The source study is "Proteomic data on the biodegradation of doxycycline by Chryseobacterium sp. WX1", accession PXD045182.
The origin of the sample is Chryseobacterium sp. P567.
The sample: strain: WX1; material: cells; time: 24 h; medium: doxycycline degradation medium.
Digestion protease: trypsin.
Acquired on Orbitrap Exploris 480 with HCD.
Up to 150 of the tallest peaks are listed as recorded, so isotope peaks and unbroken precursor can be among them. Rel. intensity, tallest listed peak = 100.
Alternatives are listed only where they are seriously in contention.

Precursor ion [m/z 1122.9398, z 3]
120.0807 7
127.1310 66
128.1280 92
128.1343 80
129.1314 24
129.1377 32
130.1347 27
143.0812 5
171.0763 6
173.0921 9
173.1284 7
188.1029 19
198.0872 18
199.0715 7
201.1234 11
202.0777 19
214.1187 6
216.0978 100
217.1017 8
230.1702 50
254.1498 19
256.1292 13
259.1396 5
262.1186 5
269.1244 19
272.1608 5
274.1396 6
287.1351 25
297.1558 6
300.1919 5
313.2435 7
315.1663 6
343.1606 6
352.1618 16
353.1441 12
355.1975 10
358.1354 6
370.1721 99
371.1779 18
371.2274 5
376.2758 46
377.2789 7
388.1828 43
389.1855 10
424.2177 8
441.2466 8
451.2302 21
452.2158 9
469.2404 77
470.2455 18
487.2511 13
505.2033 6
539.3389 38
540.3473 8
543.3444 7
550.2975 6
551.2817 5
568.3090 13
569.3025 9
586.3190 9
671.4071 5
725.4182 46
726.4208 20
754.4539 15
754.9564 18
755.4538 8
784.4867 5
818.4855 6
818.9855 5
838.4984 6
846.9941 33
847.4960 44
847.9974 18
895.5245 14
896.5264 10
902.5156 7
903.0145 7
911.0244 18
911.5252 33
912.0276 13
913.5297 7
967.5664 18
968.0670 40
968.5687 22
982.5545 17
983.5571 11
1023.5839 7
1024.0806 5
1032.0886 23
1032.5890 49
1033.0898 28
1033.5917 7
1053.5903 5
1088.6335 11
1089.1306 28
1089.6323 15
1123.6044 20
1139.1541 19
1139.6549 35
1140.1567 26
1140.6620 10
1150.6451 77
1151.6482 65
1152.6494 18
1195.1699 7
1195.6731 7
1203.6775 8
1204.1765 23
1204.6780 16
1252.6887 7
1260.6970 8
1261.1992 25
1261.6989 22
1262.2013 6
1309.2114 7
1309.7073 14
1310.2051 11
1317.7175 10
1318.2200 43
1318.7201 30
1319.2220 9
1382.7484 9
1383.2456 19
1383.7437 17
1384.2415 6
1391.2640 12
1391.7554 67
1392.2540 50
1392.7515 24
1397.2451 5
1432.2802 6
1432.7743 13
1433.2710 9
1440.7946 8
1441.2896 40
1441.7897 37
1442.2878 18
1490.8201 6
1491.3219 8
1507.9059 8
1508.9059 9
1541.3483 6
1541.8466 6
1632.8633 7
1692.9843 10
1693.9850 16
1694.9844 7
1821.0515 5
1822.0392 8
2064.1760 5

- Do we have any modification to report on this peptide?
  Yes, list a TMT 6/10/11-plex tag on K18 and a TMT 6/10/11-plex tag on K26.

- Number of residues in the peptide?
  It has 26 residues.

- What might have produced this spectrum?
  NTATVVFNNETIELQGQK(+229.16)PASGIWYK(+229.16)
Confidence in the match: 99%

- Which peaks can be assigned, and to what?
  {"120.0807": "F immonium", "127.1310": "reporter", "128.1280": "reporter", "128.1343": "reporter", "129.1314": "reporter", "129.1377": "reporter", "130.1347": "reporter", "173.0921": "internal TA", "173.1284": "internal TV-CO", "188.1029": "a(2)", "198.0872": "b(2)-H2O", "199.0715": "b(2)-NH3", "201.1234": "internal TV", "216.0978": "b(2)", "217.1017": "b(2) M+1", "230.1702": "cleaved tag", "254.1498": "internal ATV-H2O", "256.1292": "internal PAS", "259.1396": "a(3)", "262.1186": "internal FN", "269.1244": "b(3)-H2O", "272.1608": "internal ATV", "274.1396": "internal TAT", "287.1351": "b(3)", "300.1919": "internal TVV", "358.1354": "internal NNE", "370.1721": "b(4)-H2O", "371.1779": "b(4)-H2O M+1", "371.2274": "internal ATVV", "376.2758": "y(1)", "377.2789": "y(1) M+1", "388.1828": "b(4)", "389.1855": "b(4) M+1", "469.2404": "b(5)-H2O", "470.2455": "b(5)-H2O M+1", "487.2511": "b(5)", "505.2033": "internal FNNE", "539.3389": "y(2)", "540.3473": "y(2) M+1", "543.3444": "internal GQK(+229.16)", "568.3090": "b(6)-H2O", "586.3190": "b(6)", "671.4071": "internal QGQK(+229.16)", "725.4182": "y(3)", "726.4208": "y(3) M+1", "754.4539": "y(9)++", "754.9564": "y(9)++ M+1", "755.4538": "y(9)++ M+2", "818.4855": "y(10)++", "818.9855": "y(10)++ M+1", "838.4984": "y(4)", "846.9941": "y(11)++", "847.4960": "y(11)++ M+1", "847.9974": "y(11)++ M+2", "895.5245": "y(5)", "896.5264": "y(5) M+1", "902.5156": "y(12)-NH3++", "903.0145": "y(12)-NH3++ M+1", "911.0244": "y(12)++", "911.5252": "y(12)++ M+1", "912.0276": "y(12)++ M+2", "967.5664": "y(13)++", "968.0670": "y(13)++ M+1", "968.5687": "y(13)++ M+2", "982.5545": "y(6)", "983.5571": "y(6) M+1", "1023.5839": "y(14)-NH3++", "1024.0806": "y(14)-NH3++ M+1", "1032.0886": "y(14)++", "1032.5890": "y(14)++ M+1", "1033.0898": "y(14)++ M+2", "1033.5917": "y(14)++ M+3", "1053.5903": "y(7)", "1088.6335": "y(15)++", "1089.1306": "y(15)++ M+1", "1089.6323": "y(15)++ M+2", "1139.1541": "y(16)++", "1139.6549": "y(16)++ M+1", "1140.1567": "y(16)++ M+2", "1140.6620": "y(16)++ M+3", "1150.6451": "y(8)", "1151.6482": "y(8) M+1", "1152.6494": "y(8) M+2", "1195.1699": "y(17)-NH3++", "1195.6731": "y(17)-NH3++ M+1", "1203.6775": "y(17)++", "1204.1765": "y(17)++ M+1", "1204.6780": "y(17)++ M+2", "1260.6970": "y(18)++", "1309.2114": "y(19)-NH3++", "1309.7073": "y(19)-NH3++ M+1", "1310.2051": "y(19)-NH3++ M+2", "1317.7175": "y(19)++", "1382.7484": "y(20)-NH3++", "1383.2456": "y(20)-NH3++ M+1", "1383.7437": "y(20)-NH3++ M+2", "1384.2415": "y(20)-NH3++ M+3", "1391.2640": "y(20)++", "1432.2802": "y(21)-NH3++", "1432.7743": "y(21)-NH3++ M+1", "1433.2710": "y(21)-NH3++ M+2", "1440.7946": "y(21)++", "1507.9059": "y(9)", "1508.9059": "y(9) M+1", "1692.9843": "y(11)", "1693.9850": "y(11) M+1", "1694.9844": "y(11) M+2", "1821.0515": "y(12)"}

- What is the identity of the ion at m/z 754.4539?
  Identity of m/z 754.4539: y(9)++ - the last 9 residues (KPASGIWYK), charge 2+.